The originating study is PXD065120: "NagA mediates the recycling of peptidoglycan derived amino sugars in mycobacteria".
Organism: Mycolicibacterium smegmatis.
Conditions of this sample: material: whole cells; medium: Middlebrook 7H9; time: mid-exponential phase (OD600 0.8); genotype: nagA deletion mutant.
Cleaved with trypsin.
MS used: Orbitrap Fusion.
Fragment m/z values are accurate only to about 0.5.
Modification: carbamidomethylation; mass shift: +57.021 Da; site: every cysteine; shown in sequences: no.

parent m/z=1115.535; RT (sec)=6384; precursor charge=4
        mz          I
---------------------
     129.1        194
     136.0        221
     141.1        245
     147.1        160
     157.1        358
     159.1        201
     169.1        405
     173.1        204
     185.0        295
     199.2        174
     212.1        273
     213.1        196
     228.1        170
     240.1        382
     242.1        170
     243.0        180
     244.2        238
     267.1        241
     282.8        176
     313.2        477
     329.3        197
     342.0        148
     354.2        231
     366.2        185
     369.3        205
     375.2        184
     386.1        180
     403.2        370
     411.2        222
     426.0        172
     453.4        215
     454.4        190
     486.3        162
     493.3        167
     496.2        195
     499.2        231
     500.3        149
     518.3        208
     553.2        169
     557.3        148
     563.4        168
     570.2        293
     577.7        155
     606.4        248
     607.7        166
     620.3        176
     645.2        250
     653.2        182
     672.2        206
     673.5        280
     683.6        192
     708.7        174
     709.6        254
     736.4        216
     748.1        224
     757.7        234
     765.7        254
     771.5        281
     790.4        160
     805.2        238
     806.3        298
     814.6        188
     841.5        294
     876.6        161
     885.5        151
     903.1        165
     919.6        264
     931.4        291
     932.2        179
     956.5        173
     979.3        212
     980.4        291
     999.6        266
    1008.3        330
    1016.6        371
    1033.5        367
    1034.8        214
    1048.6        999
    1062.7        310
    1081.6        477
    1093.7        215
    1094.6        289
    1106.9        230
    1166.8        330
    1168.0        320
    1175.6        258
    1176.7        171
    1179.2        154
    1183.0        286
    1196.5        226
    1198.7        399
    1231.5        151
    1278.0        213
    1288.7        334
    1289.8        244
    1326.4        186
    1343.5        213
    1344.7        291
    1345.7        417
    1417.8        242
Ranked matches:
#1 ALQWALIEHILGANPAAYMYAM(ox)GPGMSEIFYNNGTDEQKK | 0.80
#2 ALQWALIEHILGANPAAYMYAMGPGM(ox)SEIFYNNGTDEQKK | 0.15
The fragments leave the site open.
Protein's organism: Mycolicibacterium smegmatis
Observed mass: 4458.111 Da
Peaks accounted for (first sequence): y1-H2O (129.1) | Y immonium (136.0) | y1 (147.1) | a2 (157.1) | W immonium (159.1) | b2 (185.0) | b3 (313.2) | y3 (403.2) | b4 (499.2) | b5-NH3 (553.2) | b5 (570.2) | b12²⁺ (673.5) | b15²⁺ (814.6) | b17²⁺ (885.5) | y9 (1033.5) | b9 (1062.7) | y19²⁺ (1081.6) | b10 (1175.6) | b10 13C (1176.7) | y10 (1196.5) | y21²⁺ (1198.7) | b11 (1288.7) | b11 13C (1289.8) | y11 (1343.5) | b12 or y23²⁺ (1345.7)